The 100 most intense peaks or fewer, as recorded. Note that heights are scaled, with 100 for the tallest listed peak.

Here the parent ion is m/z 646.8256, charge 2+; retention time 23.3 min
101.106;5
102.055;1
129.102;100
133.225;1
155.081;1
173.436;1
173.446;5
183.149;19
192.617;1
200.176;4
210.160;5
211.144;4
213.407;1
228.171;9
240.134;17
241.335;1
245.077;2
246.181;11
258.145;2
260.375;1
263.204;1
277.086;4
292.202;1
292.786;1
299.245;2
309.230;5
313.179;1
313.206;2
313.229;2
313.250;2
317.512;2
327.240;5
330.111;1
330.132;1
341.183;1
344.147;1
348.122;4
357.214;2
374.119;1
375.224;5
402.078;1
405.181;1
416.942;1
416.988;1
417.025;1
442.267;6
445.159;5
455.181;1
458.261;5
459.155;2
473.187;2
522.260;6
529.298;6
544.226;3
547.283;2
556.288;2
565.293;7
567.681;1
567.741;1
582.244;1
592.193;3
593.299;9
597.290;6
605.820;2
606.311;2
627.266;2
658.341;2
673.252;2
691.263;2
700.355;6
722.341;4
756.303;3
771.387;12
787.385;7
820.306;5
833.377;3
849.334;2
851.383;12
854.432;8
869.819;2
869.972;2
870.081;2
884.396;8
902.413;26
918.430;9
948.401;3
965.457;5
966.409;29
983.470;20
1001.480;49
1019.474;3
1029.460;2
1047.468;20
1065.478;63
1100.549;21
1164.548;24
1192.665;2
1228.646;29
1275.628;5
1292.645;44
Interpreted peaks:
y9 1065.478
y9-64 1001.480
p 1292.645
y8 966.409
y8-64 902.413
y10 1164.548
y10-64 1100.549
b9-64 983.470
b9 1047.468
y7 851.383
b7 771.387
y2 246.181
y5 593.299
b2 228.171
b8 918.430
b8-64 854.432
y7-64 787.385
y4 522.260
b4 442.267
y5-64 529.298
b6 700.355
b2-18 210.160
b3-18 309.230
b3 327.240
a1 101.106
y4-64 458.261
int DEEA 445.159
y3 375.224
y6 722.341
a2 200.176
b2-17 211.144
int EAM(ox) 348.122
y8-18 948.401
a9 1019.474
y7-18 833.377
y6-64 658.341
int VDEE 473.187
b9-18 1029.460
a3 299.245
y3-18 357.214
int M(ox)EK 405.181
int EAM(ox)-18 330.111
int EEA 330.132
int DEE 374.119
int VDE 344.147
immonium E 102.055
Candidates, best first:
* KVVDEEAM(ox)EKV - near certain, 99%
Chemical formula: C54H93N13O21S
Theoretical neutral mass: 1291.6330 Da
Share of listed intensity explained: 63%
Cleavages seen: 9 of 10
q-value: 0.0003
Species: Homo sapiens
Measured neutral mass: 1291.637 Da

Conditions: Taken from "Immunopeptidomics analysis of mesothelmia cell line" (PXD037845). Taxon: Homo sapiens. Was there a digestion step? No, the peptides were measured without protease treatment. Data acquired on Orbitrap Fusion.